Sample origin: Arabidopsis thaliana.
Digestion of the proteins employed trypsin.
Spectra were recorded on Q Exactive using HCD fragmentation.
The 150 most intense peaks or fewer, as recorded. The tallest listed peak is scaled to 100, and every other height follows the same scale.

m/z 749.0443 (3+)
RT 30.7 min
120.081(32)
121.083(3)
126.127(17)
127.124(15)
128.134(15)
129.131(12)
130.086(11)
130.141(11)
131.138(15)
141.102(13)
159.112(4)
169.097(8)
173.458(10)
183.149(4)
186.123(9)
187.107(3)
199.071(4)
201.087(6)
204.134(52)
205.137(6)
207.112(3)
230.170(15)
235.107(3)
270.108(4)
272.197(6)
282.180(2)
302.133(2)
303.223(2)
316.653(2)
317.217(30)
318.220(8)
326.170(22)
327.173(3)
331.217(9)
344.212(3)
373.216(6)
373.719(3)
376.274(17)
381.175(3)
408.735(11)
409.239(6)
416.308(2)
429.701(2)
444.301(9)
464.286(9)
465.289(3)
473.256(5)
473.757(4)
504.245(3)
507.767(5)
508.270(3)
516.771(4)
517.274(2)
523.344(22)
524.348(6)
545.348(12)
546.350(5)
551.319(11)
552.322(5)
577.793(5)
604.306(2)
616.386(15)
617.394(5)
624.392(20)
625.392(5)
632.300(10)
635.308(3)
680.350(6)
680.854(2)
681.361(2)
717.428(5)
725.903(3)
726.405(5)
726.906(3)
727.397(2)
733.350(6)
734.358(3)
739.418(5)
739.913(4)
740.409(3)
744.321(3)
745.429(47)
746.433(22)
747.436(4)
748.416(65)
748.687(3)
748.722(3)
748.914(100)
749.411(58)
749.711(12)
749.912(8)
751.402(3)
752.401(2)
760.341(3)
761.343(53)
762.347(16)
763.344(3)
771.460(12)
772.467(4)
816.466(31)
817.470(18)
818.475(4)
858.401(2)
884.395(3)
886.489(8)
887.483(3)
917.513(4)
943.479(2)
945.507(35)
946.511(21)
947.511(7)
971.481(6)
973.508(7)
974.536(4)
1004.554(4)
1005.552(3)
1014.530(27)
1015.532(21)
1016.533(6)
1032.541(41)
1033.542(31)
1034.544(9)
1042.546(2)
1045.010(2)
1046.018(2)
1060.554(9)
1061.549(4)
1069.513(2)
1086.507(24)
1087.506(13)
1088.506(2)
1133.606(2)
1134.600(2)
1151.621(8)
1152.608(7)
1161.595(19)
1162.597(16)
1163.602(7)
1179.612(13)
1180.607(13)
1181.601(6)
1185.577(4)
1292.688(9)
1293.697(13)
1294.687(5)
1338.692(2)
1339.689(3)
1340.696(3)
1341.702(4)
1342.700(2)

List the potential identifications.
{"[TMT6plex]-NC[Carbamidomethyl]QEPLDVSSDFTFK[TMT6plex]": 0.99}

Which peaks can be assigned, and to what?
120.081 immonium F, 121.083 immonium F M+1, 126.127 reporter, 127.124 reporter, 128.134 reporter, 129.131 reporter, 130.141 reporter, 131.138 reporter, 230.170 intact tag, 302.133 int(DVS), 326.170 int(PLD), 327.173 int(PLD) M+1, 344.212 b1, 376.274 y1, 504.245 b2, 523.344 y2, 524.348 y2 M+1, 604.306 a3, 624.392 y3, 625.392 y3 M+1, 632.300 b3, 733.350 a4, 734.358 a4 M+1, 744.321 b4-NH3, 761.343 b4, 762.347 b4 M+1, 763.344 b4 M+2, 771.460 y4, 772.467 y4 M+1, 858.401 b5, 886.489 y5, 971.481 b6, 973.508 y6, 1042.546 y7-H2O, 1060.554 y7, 1061.549 y7 M+1, 1086.507 b7, 1087.506 b7 M+1, 1088.506 b7 M+2, 1185.577 b8

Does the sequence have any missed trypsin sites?
There are none.

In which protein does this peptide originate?
Beta-hexosaminidase 3 (HEXO3, Q8L7S6), residues 291 to 305 (shared; other genes: 3).